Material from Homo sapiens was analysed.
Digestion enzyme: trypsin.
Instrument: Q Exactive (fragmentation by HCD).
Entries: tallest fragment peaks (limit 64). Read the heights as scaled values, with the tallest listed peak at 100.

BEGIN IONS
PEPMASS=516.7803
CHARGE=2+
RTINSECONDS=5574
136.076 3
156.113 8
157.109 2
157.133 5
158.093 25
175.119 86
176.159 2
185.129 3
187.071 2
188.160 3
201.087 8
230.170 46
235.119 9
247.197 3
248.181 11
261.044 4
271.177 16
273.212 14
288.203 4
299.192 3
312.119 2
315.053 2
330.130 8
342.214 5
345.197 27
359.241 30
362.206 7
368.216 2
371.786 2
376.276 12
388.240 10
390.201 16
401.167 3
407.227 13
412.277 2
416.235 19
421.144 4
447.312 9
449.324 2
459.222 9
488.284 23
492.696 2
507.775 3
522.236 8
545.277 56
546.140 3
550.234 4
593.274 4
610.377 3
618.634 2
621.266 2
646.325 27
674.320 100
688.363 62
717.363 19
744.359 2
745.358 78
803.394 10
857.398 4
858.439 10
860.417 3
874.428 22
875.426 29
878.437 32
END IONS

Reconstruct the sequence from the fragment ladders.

The neutral mass is 1031.546 Da for the 2+ precursor at m/z 516.7803.

The y series goes from the C-terminus, and its starting value is water plus a proton (19.018):
y1 175.119: +156.101 = R
y2 288.203: +113.084 = L/I
y3 359.241: +71.038 = A
y4 488.284: +129.043 = E
y6 688.363: +200.079 = a mass that would fit A + E
Subtracting the last y ion from MH+: 344.19 = D with the terminal +229.16

b series read N-terminus first; origin at a proton (1.007):
b1 345.197: +344.190 = D with the terminal +229.16
b2 416.235: +71.038 = A
b3 545.277: +129.042 = E
b4 674.320: +129.043 = E
b5 745.358: +71.038 = A
b6 858.439: +113.081 = L/I
Mass difference, last b ion to MH+ minus H2O: 156.10 = R

(+229.16)-DAEEALR matches; calculated mass 1031.545 Da. The steps do not tell L from I, so the letters chosen there are not shown by the ladders.

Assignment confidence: near certain, 99%
Assigned peaks: 157.109 -> y1-H2O; 157.133 -> internal-AL-CO; 158.093 -> y1-NH3; 175.119 -> y1; 185.129 -> internal-AL; 201.087 -> internal-AE; 230.170 -> tag ion; 271.177 -> y2-NH3; 288.203 -> y2; 312.119 -> internal-AEE-H2O; 330.130 -> internal-AEE; 342.214 -> y3-NH3; 345.197 -> b1; 359.241 -> y3; 388.240 -> a2; 401.167 -> internal-AEEA; 416.235 -> b2; 488.284 -> y4; 507.775 -> precursor-H2O 2+; 545.277 -> b3; 646.325 -> a4; 674.320 -> b4; 688.363 -> y6; 717.363 -> a5; 745.358 -> b5; 858.439 -> b6